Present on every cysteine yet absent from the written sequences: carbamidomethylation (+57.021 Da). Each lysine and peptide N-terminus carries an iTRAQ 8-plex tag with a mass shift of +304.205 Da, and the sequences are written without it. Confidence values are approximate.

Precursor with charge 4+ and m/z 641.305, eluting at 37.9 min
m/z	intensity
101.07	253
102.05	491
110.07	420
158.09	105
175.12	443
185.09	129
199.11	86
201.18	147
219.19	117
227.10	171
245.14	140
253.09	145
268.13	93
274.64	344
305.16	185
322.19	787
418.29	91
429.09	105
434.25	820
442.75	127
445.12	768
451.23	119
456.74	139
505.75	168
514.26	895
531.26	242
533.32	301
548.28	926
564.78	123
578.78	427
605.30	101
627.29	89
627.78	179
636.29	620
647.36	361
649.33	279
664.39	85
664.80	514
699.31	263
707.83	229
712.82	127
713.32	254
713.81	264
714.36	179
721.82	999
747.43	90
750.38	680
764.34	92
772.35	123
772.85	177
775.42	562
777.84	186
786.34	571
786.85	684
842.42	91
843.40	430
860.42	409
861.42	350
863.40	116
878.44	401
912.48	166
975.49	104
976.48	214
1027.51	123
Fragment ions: 721.82: b10++ | 548.28: y4 | 514.26: b6++ | 434.25: b1 | 322.19: y2 | 786.85: b11++ iso1 | 750.38: y6 | 636.29: b8++ | 786.34: b11++ | 775.42: b4 | 664.80: b9++ | 102.05: immonium E | 175.12: y1 | 578.78: b7++ | 110.07: immonium H | 860.42: y7-H2O | 878.44: y7 | 647.36: b3 | 861.42: y7-NH3 | 274.64: y4++ | 533.32: b2 | 649.33: y5 | 713.81: b10-NH3++ iso1 | 713.32: b10-NH3++ | 101.07: immonium Q | 531.26: y4-NH3 | 777.84: b11-NH3++ | 305.16: y2-NH3 | 627.78: b8-NH3++ | 227.10: int PE | 505.75: b6-NH3++ | 912.48: b5 | 253.09: int HD | 456.74: b5++ | 712.82: b10-H2O++ | 1027.51: b6 | 451.23: y3 | 158.09: y1-NH3 | 747.43: a4 | 627.29: b8-H2O++ | 199.11: int TP
What it could be:
1. EVNQHDEDGNELQTTPEFR (0.99)
Calculated monoisotopic mass: 2561.1937 Da | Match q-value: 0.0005 | Order not fixed by the main ion series: none

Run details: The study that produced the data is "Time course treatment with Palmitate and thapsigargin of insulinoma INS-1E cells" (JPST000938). The sample derives from Rattus rattus. Conditions of this sample: material: INS-1E insulinoma cells; strain: INS-1E. Proteolysis: trypsin. Fragment spectra were generated by HCD and measured on LTQ Orbitrap Velos.